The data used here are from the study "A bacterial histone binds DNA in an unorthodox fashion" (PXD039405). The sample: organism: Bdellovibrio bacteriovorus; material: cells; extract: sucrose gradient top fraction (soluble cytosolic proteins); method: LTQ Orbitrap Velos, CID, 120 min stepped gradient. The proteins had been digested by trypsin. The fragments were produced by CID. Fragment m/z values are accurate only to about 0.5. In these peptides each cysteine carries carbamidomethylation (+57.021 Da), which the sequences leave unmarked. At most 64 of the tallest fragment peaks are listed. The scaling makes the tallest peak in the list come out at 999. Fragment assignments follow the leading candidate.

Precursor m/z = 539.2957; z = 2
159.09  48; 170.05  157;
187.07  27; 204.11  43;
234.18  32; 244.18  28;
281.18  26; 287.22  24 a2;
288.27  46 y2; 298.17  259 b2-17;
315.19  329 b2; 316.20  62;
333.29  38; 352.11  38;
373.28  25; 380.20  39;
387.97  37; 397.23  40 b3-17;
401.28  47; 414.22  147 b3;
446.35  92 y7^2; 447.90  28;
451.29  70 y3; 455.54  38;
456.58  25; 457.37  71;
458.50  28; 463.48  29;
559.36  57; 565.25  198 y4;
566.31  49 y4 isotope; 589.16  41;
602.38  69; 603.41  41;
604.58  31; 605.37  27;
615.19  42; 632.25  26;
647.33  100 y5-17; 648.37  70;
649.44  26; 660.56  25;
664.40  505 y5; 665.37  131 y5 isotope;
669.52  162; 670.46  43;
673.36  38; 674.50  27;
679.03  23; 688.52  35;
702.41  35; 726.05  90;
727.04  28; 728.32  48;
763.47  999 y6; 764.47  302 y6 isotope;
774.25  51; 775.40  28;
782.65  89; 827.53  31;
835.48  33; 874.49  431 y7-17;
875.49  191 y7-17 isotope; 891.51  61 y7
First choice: WQVVNYIR 0.99
Molecular formula: C51H76N14O12
Calculated monoisotopic mass: 1076.5767 Da
Precursor error: +0.1 ppm
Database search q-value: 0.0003